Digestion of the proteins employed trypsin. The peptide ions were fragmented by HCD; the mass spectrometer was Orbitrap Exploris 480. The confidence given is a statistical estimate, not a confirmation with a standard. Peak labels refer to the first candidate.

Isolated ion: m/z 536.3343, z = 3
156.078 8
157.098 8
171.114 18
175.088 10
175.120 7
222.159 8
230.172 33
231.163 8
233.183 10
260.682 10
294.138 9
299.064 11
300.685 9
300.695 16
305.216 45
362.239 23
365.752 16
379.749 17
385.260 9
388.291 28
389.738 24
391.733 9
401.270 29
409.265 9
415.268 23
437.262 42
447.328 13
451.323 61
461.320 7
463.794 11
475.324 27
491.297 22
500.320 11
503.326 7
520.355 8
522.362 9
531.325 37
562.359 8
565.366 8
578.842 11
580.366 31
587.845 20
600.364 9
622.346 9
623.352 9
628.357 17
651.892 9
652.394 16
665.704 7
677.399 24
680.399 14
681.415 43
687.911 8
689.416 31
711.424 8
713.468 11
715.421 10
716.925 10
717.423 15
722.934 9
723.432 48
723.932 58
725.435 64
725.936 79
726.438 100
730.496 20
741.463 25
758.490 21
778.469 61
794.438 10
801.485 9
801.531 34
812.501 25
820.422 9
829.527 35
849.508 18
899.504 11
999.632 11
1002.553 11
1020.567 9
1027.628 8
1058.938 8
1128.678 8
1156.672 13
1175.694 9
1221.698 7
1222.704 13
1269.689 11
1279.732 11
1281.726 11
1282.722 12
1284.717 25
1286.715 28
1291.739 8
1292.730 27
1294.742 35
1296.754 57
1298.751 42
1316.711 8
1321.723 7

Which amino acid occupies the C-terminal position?
Lysine (K).

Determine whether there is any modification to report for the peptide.
Modified: yes (a TMTpro tag on the N-terminus and a TMTpro tag on K9).

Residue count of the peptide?
It has 9 residues.

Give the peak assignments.
y1 451.323
y2 580.366
y3 681.415
y4 778.469
y4(2+) 389.738
y5 849.508
b1 461.320
b1(2+) 231.163
b4 758.490
b4(2+) 379.749
b5 829.527
b5(2+) 415.268
b6(2+) 463.794
b7 1027.628
b8 1156.672
b8(2+) 578.842
y2-18 562.359
y8-18 1128.678
b2-17 531.325
b4-17 741.463
b5-17 812.501
a2 520.355
a4 730.496
a5 801.531
a7 999.632
cleaved tag 305.216

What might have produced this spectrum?
1. [TMTpro]-RSPLAPTEK[TMTpro], high

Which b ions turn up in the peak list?
b1, b4, b5, b6, b7 and b8.